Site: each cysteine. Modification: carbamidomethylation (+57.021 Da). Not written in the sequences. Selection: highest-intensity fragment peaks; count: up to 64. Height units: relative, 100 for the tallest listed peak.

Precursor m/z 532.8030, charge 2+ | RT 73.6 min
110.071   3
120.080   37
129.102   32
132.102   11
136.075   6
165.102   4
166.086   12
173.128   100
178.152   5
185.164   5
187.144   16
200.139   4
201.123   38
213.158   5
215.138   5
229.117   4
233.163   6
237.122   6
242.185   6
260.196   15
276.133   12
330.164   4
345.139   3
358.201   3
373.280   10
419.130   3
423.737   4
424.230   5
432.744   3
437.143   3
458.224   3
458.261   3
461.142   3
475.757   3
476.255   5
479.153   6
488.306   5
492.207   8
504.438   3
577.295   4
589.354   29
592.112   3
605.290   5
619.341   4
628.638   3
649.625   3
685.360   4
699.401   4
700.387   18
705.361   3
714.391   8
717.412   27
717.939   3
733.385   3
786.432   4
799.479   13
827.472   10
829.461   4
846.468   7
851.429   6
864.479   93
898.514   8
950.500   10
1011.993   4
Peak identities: {"132.102": "y1 +L", "260.196": "y2 +K", "373.280": "y3 +L", "488.306": "y4 +D", "589.354": "y5 +T", "717.412": "y6 +Q", "864.479": "y7 +F", "432.744": "y7(2+)", "201.123": "b2 +SL", "577.295": "b5 +FQT", "242.185": "y2-H2O", "699.401": "y6-H2O", "700.387": "y6-NH3", "846.468": "y7-H2O", "423.737": "y7-H2O(2+)", "424.230": "y7-NH3(2+)", "173.128": "a2", "229.117": "internal DL", "276.133": "internal FQ", "330.164": "internal TDL", "345.139": "internal QTD", "458.224": "internal QTDL", "458.261": "internal TDLK", "492.207": "internal FQTD", "120.080": "Imm-F"}
Leading candidate: SLFQTDLKL (very strong)
Modifications: none | Precursor error: +0.1 ppm | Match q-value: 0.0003 | From protein: Kinase D-interacting substrate of 220 kDa (KIDINS220, Q9ULH0) | Residues: 1501-1509 | Precursor neutral mass: 1063.591 Da | Order taken from the database: S1-L2

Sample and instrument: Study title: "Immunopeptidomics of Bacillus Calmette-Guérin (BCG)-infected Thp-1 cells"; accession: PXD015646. Recorded for this sample: organism: Homo sapiens infected with Mycobacterium bovis BCG; strain: THP-1; material: macrophage-like cells (PMA-differentiated); treatment: infection with BCG-GFP; extract: HLA class I-bound peptides (W6/32 immunoprecipitation); fraction: pooled odd HPLC fractions. The spectra come from peptides that were not subjected to protease digestion. MS instrument: Orbitrap Fusion Lumos.